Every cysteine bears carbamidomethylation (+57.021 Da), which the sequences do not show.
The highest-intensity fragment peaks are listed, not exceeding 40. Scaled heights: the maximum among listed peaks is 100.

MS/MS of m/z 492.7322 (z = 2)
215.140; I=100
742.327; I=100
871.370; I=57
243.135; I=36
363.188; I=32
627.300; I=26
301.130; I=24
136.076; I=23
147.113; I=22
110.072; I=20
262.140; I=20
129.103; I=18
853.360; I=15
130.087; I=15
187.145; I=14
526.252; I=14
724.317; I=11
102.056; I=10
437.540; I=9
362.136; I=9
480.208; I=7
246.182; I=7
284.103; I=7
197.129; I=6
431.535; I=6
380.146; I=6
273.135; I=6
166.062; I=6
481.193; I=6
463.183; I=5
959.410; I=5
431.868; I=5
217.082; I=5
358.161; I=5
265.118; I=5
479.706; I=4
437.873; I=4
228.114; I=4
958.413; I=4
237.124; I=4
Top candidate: LEDTYTN(deam)K
Probability: 99%
Formula: C42H65N9O18
Monoisotopic mass: 983.4448 Da
Precursor mass error: +5.2 ppm
Share of listed intensity explained: 79%
Protein: Hydroxymethylglutaryl-CoA synthase, mitochondrial (HMGCS2, P54868)
Location: 343-350
Residues whose order the peaks leave open: none
Fragment annotation:
215.140; I=100 "a_2"
742.327; I=100 "y_6"
871.370; I=57 "y_7"
243.135; I=36 "b_2"
363.188; I=32 "y_3"
627.300; I=26 "y_5"
301.130; I=24 "?"
136.076; I=23 "imm Y"
147.113; I=22 "y_1"
110.072; I=20 "?"
262.140; I=20 "y_2"
129.103; I=18 "y_1-H2O"
853.360; I=15 "y_7-H2O"
130.087; I=15 "y_1-NH3"
187.145; I=14 "?"
526.252; I=14 "y_4"
724.317; I=11 "y_6-H2O"
102.056; I=10 "imm E"
437.540; I=9 "?"
362.136; I=9 "internal-DTY-H2O"
480.208; I=7 "?"
246.182; I=7 "?"
284.103; I=7 "?"
197.129; I=6 "?"
431.535; I=6 "?"
380.146; I=6 "internal-DTY"
273.135; I=6 "?"
166.062; I=6 "?"
481.193; I=6 "internal-DTYT"
463.183; I=5 "?"
959.410; I=5 "?"
431.868; I=5 "?"
217.082; I=5 "internal-DT"
358.161; I=5 "b_3"
265.118; I=5 "internal-TY"
479.706; I=4 "?"
437.873; I=4 "?"
228.114; I=4 "?"
958.413; I=4 "?"
237.124; I=4 "internal-TY-CO"

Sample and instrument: In terms of species, the sample is from Homo sapiens. Proteins were digested with trypsin. Peptide fragmentation: HCD.